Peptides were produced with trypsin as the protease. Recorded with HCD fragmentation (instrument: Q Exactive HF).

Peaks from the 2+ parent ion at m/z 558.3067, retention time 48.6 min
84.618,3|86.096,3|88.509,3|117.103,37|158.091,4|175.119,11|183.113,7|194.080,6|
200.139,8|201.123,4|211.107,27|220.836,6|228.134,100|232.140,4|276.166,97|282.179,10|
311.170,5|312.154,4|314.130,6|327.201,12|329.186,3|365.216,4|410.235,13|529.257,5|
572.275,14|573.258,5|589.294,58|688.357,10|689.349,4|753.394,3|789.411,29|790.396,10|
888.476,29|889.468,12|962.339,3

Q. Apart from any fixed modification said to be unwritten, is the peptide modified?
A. Modifications to report: none.

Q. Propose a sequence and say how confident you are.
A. {"VQVTVPTDTR": "99%"}

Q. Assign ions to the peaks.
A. y1-NH3 158.091; y1 175.119; int(VT-H2O) 183.113; a2 200.139; int(VT) 201.123; b2-NH3 211.107; b2 228.134; y2 276.166; b3 327.201; b4-H2O 410.235; y5 589.294; y6 688.357; y7 789.411; y8 888.476